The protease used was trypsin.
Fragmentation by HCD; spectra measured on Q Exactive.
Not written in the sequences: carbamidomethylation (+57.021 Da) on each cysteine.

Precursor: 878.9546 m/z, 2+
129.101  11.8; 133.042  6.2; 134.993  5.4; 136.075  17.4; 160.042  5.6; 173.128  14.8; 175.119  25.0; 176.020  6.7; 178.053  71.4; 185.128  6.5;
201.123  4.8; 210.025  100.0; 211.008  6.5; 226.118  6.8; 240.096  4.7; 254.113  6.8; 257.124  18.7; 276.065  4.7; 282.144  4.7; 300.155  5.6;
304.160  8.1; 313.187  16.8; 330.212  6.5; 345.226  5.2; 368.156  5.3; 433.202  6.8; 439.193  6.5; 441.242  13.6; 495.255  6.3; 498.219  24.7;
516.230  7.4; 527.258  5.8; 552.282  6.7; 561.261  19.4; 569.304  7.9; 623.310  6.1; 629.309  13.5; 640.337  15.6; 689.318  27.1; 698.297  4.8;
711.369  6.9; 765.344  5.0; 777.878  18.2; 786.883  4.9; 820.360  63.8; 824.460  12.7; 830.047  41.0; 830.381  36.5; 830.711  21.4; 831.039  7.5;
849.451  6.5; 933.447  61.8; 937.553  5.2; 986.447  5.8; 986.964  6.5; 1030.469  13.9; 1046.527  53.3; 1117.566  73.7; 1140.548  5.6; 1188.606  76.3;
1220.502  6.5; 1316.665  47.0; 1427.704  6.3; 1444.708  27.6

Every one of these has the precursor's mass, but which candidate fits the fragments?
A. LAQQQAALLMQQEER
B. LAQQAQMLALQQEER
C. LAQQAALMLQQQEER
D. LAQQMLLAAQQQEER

Result: A, LAQQQAALLMQQEER. The matched b and y ions number 21 for A, 14 for B, 12 for C and 11 for D.

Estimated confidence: 0.99
Marked peaks: y1 = 175.119, y2 = 304.160, y3 = 433.202, y4 = 561.261, y5 = 689.318, y6 = 820.360, y7 = 933.447, y8 = 1046.527, y9 = 1117.566, y10 = 1188.606, y11 = 1316.665, y12 = 1444.708, y13(2+) = 786.883, b2 = 185.128, b3 = 313.187, b4 = 441.242, b5 = 569.304, b6 = 640.337, b7 = 711.369, b8 = 824.460, b9 = 937.553, y12-NH3 = 1427.704, y13-H2O(2+) = 777.878, b5-NH3 = 552.282, b6-NH3 = 623.310, int(QQ) = 257.124